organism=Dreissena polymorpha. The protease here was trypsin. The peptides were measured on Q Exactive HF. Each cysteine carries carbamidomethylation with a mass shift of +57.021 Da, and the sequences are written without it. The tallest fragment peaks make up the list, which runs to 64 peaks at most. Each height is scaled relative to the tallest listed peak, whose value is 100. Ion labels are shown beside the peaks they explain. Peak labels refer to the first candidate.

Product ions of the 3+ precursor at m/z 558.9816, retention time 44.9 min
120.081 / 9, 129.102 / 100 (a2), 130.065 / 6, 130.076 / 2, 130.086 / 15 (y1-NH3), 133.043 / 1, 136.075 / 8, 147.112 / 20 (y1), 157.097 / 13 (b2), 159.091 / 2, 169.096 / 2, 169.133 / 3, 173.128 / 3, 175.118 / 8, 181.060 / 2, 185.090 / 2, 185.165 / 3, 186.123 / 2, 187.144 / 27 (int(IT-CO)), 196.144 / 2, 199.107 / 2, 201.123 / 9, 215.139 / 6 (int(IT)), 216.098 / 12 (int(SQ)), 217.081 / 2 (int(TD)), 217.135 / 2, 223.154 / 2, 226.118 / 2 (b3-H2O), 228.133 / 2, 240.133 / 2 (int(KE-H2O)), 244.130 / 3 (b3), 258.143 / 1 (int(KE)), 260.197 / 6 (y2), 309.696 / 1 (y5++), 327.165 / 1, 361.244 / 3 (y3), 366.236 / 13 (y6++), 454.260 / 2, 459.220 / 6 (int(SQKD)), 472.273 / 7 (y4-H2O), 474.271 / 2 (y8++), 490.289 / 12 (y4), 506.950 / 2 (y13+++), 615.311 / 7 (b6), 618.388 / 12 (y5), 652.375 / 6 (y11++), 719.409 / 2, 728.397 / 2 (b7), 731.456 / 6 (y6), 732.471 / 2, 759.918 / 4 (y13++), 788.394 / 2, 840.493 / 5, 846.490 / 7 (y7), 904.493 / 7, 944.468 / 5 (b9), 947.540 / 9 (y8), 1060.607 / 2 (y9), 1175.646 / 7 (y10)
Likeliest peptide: GVSQKDITDLKETLK
Reliability: confident, 99%
Monoisotopic mass: 1673.9200 Da; Precursor error: +1.8 ppm; Intensity explained: 78%; Bond coverage: 13 of 14; Source protein: Uncharacterized protein (DPMN_063415, A0A9D4HL40); Position in protein: 89-103; Protein's organism: Dreissena polymorpha; Precursor neutral mass: 1673.923 Da